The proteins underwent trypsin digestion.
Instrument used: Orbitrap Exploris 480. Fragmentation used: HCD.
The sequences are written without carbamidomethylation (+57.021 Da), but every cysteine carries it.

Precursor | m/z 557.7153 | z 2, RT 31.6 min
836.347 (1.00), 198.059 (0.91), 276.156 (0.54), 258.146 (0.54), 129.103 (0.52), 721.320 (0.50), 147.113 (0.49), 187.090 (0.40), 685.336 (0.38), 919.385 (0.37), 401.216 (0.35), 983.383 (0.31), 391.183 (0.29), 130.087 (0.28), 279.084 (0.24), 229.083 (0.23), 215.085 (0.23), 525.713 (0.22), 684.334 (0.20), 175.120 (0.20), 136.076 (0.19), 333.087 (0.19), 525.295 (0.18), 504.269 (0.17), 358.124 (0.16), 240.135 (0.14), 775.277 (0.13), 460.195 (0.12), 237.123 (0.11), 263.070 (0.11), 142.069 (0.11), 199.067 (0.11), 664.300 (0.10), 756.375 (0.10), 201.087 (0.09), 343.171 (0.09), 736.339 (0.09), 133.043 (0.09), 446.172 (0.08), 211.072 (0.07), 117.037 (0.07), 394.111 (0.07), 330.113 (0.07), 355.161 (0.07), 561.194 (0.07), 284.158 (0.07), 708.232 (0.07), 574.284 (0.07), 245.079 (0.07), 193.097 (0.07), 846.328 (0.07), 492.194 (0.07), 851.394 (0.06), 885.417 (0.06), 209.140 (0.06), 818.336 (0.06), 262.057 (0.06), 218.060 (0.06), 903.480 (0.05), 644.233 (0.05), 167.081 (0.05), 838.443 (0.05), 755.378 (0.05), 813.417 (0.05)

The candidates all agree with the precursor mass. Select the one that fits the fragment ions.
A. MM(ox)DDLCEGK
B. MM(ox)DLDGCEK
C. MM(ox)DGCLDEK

Option C: MM(ox)DGCLDEK. The b and y ion matches total 7 for A, 8 for B and 11 for C.

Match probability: 98%
Labelled peaks:
129.103	y1-H2O
130.087	y1-NH3
133.043	immonium C(cam)
147.113	y1
215.085	b2-CH4SO
258.146	y2-H2O
276.156	y2
279.084	b2
330.113	b3-CH4SO
333.087	int. DGC
391.183	y3
394.111	b3
446.172	int. DGCL
460.195	y8-CH4SO(2+)
492.194	y8(2+)
504.269	y4
525.713	precursor-CH4SO(2+)
664.300	y5
721.320	y6
775.277	b7-CH4SO
818.336	y7-H2O
836.347	y7
919.385	y8-CH4SO
983.383	y8